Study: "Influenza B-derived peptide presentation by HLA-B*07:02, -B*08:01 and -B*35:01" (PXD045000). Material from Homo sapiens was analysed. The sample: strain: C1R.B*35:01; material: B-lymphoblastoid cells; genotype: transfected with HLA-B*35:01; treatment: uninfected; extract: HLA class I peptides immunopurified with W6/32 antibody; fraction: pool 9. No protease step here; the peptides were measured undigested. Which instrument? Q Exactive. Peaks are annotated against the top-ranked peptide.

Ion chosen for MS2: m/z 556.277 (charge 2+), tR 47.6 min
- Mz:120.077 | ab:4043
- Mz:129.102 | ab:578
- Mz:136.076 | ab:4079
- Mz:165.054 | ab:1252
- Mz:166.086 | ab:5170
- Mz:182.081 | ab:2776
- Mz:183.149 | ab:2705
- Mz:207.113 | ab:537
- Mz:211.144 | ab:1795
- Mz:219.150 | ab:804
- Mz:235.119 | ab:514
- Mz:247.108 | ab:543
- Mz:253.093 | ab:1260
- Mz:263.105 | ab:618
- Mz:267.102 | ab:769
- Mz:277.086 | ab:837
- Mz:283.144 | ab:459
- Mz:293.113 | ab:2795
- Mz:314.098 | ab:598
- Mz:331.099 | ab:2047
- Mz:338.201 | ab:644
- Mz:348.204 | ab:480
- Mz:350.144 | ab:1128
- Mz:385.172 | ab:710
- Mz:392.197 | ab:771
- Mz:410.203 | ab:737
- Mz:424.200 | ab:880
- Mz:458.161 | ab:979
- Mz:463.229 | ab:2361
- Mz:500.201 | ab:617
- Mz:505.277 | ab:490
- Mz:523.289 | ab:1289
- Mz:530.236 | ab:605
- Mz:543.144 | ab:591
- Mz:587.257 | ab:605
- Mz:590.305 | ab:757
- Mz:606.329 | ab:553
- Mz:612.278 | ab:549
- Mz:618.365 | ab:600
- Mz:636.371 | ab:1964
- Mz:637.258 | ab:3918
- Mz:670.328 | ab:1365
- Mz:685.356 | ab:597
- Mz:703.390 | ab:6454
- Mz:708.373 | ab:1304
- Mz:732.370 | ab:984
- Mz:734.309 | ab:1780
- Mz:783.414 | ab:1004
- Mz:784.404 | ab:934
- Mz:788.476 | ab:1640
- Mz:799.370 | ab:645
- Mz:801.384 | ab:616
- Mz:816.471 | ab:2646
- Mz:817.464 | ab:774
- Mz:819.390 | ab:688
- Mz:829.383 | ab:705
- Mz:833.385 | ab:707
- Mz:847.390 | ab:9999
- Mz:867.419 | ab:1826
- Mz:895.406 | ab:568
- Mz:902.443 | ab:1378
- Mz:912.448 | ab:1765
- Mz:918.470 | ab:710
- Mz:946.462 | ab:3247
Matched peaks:
* 166.086 = y1 +F
* 211.144 = b2 +LP
* 348.204 = b3 +H
* 463.229 = b4 +D
* 732.370 = b7 +PTA
* 847.390 = b8 +D
* 424.200 = b8²⁺
* 946.462 = b9 +V
* 829.383 = b8-H2O
* 183.149 = a2
* 918.470 = a9
* 350.144 = internal-PHD
* 385.172 = internal-DPTA
Likeliest peptide: LPHDPTADVF - 99%
Mods: none; Bond coverage: 6 of 9; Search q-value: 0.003; From protein: Ribosome biogenesis protein BRX1 homolog (BRIX1, Q8TDN6); Protein positions: 298-307; Organism: Homo sapiens; Neutral mass: 1110.539 Da; Order taken from the database: L1-P2, P5-A7